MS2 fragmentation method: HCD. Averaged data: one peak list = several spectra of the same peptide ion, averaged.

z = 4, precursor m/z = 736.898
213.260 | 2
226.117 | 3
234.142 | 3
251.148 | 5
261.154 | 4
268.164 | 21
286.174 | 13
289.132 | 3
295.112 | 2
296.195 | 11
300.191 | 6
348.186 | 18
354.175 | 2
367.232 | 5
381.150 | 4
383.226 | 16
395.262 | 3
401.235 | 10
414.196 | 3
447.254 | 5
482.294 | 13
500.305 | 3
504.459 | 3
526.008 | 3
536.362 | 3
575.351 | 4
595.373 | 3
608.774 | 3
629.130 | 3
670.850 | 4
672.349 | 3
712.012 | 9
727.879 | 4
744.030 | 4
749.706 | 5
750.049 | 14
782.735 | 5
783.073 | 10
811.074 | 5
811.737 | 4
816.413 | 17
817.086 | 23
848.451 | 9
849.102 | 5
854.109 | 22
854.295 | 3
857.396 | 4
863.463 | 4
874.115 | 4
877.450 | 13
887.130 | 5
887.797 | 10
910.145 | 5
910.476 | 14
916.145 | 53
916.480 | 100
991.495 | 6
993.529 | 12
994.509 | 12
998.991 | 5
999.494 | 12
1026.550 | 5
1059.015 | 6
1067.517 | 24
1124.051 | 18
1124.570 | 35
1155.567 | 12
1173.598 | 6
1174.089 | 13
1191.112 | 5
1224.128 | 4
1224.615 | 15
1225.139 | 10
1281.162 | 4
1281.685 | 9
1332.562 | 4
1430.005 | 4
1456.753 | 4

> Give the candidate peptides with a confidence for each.
VVSVLTVLHQDWLNGKEYKC(+57.02)KVSNK
Reliability: very high, 99%

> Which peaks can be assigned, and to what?
- 261.154: y2
- 348.186: y3
- 447.254: y4
- 575.351: y5
- 863.463: y7
- 1026.550: y8
- 1155.567: y9
- 670.850: y11^2
- 727.879: y12^2
- 877.450: y14^2
- 998.991: y16^2
- 1067.517: y17^2
- 712.012: y17^3
- 1124.051: y18^2
- 749.706: y18^3
- 1173.598: y19^2
- 782.735: y19^3
- 1224.128: y20^2
- 816.413: y20^3
- 854.109: y21^3
- 887.130: y22^3
- 916.145: y23^3
- 286.174: b3
- 1059.015: y17-NH3^2
- 268.164: b3-H2O
- 367.232: b4-H2O
- 300.191: internal-SVL
- 381.150: internal-HQD
- 401.235: internal-SVLT
- 783.073: y19^3 M+1
- 916.480: y23^3 M+1
- 1124.570: y18^2 M+1
- 1174.089: y19^2 M+1